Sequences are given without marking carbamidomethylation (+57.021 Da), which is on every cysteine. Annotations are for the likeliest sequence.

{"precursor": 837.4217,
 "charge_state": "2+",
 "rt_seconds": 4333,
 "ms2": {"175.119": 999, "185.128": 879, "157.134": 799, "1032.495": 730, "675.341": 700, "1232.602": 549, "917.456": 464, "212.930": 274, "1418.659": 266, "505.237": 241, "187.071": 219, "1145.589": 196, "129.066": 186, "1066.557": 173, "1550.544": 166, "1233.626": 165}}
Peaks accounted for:
- y1 +R, 175.12
- y4 +SQD, 505.24
- y6 +GL, 675.34
- y9 +DEL, 1032.50
- y10 +L, 1145.59
- y11 +S, 1232.60
- b2 +IA, 185.13
- a2, 157.13
- int. AG, 129.07
- int. GE, 187.07
Peptide candidates: {"IAAGESLDELGLSQDR": "99%"}
Mass error: +1.2 ppm
Backbone bonds with an ion: 7 of 15
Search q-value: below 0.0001
Measured neutral mass: 1672.829 Da
Residues whose order the peaks leave open: I1-A2, A3-E5, D8-L10, G11-L12, S13-D15

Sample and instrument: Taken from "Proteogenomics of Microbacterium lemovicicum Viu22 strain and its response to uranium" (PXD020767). The sample was taken from Microbacterium sp. LEw-1055. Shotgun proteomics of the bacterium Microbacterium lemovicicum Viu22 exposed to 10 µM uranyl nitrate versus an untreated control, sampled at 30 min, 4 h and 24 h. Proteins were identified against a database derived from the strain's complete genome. Conditions of this sample: strain: Viu22. Cleaved with trypsin. The instrument was Q Exactive HF.